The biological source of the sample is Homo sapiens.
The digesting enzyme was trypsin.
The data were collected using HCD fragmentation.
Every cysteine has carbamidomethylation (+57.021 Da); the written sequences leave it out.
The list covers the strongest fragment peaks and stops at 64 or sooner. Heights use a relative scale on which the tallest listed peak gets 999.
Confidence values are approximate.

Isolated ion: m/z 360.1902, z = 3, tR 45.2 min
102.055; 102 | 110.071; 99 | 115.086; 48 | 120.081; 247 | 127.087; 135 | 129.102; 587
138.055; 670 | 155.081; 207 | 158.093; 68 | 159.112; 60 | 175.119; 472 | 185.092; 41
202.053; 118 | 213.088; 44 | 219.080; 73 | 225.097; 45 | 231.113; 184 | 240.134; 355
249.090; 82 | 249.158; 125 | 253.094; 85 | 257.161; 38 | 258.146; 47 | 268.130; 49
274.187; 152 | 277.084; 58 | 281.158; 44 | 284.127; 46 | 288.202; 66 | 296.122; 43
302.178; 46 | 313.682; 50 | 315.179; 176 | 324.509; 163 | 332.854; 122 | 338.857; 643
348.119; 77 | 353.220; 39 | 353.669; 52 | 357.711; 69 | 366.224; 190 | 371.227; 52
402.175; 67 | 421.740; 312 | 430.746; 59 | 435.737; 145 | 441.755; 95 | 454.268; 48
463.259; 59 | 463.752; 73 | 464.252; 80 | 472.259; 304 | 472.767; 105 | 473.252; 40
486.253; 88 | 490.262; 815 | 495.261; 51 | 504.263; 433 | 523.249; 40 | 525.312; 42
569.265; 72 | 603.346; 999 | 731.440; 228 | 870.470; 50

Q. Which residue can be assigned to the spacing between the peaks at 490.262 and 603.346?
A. The spacing of 113.084 matches leucine or isoleucine (L/I), whose residue mass is 113.084.

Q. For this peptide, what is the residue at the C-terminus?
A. Arginine, i.e. R.

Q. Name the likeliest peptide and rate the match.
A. AM(ox)EKLESVR
Conf.: 0.99

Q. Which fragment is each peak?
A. 102.055 -> imm. E | 155.081 -> b2-CH4SO | 158.093 -> y1-NH3 | 175.119 -> y1 | 219.080 -> b2 | 240.134 -> int EK-H2O | 249.090 -> int M(ox)E-CO | 257.161 -> y2-NH3 | 258.146 -> int EK | 274.187 -> y2 | 277.084 -> int M(ox)E | 284.127 -> b3-CH4SO | 302.178 -> y5^2 | 338.857 -> precursor-CH4SO^3 | 348.119 -> b3 | 353.220 -> int EKL-H2O | 357.711 -> y6-NH3^2 | 366.224 -> y6^2 | 371.227 -> int EKL | 421.740 -> y7-H2O^2 | 430.746 -> y7^2 | 490.262 -> y4 | 495.261 -> y8-H2O^2 | 504.263 -> y8^2 | 603.346 -> y5 | 731.440 -> y6

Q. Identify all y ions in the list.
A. y1, y2, y4, y5, y6, y7 and y8.